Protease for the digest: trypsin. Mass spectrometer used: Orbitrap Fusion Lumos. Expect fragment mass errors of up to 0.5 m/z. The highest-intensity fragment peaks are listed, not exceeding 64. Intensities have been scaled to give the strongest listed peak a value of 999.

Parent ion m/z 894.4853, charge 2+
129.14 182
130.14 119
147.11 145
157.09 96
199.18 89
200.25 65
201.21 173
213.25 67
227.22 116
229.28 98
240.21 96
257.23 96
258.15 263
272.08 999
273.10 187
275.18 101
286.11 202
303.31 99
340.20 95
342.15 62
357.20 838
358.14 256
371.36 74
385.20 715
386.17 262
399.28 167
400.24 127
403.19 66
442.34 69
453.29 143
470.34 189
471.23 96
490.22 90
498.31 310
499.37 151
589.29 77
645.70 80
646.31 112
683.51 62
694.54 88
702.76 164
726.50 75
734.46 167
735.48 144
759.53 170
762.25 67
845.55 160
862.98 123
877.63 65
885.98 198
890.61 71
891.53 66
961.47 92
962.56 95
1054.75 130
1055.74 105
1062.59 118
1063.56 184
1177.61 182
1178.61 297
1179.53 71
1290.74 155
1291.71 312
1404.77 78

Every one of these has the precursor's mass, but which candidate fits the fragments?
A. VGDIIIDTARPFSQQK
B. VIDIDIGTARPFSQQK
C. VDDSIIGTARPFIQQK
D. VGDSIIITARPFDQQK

VGDIIIDTARPFSQQK, listed as A.

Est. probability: 99%
Identified fragments: y1 = 147.11; y2 = 275.18; y3 = 403.19; y4 = 490.22; y6 = 734.46; y7 = 890.61; y8 = 961.47; y9 = 1062.59; y10 = 1177.61; y10++ = 589.29; y11 = 1290.74; y11++ = 646.31; b2 = 157.09; b3 = 272.08; b4 = 385.20; b5 = 498.31; b7 = 726.50; b10 = 1054.75; y2-H2O = 257.23; y2-NH3 = 258.15; a4 = 357.20; a5 = 470.34; a2 or y1-H2O = 129.14; b10 isotope = 1055.74